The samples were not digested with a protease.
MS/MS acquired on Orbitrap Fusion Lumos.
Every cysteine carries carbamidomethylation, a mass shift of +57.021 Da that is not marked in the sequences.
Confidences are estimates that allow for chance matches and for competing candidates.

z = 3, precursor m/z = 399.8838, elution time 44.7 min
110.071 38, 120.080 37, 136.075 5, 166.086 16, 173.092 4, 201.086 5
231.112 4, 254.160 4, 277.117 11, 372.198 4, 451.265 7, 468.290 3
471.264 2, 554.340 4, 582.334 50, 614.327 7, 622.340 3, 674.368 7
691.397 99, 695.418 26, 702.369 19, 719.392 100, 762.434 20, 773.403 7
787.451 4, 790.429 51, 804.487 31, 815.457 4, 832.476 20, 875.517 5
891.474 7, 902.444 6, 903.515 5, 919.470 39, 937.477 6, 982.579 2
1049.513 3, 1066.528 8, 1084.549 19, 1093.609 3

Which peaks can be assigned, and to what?
y1 +F (166.09), y9 (1084.55), b6 (695.42), b7 +H (832.48), b8 +A (903.52), y2-H2O (277.12), b7-NH3 (815.46), a8 (875.52), int. PRLT (468.29), int. PRLTN (582.33), int. PRLTNH (719.39), imm(H) (110.07), imm(F) (120.08)

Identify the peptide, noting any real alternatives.
  LPRLTNHAEF: 0.98

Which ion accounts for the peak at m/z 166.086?
That peak, m/z 166.086, is y1: the last residue (F), charge 1+.

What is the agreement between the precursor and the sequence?
Calculated m/z: 399.8840; error: -0.5 ppm.

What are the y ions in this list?
y1 and y9.